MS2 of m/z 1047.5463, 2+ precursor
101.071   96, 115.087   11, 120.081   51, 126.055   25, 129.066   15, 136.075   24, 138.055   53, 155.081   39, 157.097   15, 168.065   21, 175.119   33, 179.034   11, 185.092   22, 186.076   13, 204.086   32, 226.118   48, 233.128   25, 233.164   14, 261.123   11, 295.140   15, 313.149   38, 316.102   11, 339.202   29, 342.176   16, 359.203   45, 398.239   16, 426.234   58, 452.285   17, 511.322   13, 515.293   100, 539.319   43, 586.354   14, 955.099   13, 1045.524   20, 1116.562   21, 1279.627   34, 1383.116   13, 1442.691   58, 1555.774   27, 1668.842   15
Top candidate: SPQLLIYYASSLQDGVPSR
Confidence: 99%
Calculated monoisotopic mass: 2093.0793 Da
Precursor error: -0.6 ppm
Cleavages seen: 11 of 18
Observed mass: 2093.078 Da
Marked peaks: 515.29 = y5, 101.07 = imm Q, 426.23 = b4, 1442.69 = y13, 226.12 = int(PQ), 359.20 = y3, 539.32 = b5, 313.15 = b3, 1279.63 = y12, 175.12 = y1, 339.20 = int(PQL), 1555.77 = y14, 136.08 = imm Y, 185.09 = b2, 1116.56 = y11, 1045.52 = y10, 452.29 = int(PQLL), 342.18 = y3-NH3, 398.24 = a4, 1668.84 = y15, 295.14 = b3-H2O, 157.10 = a2, 511.32 = a5

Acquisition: The sample material stems from Rattus norvegicus. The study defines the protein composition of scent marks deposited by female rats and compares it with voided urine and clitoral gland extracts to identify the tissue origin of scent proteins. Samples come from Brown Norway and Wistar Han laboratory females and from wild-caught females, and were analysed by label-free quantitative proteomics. Experimental condition: method: nanoLC-MS/MS, data-dependent acquisition, label-free. Proteolytic enzyme: trypsin.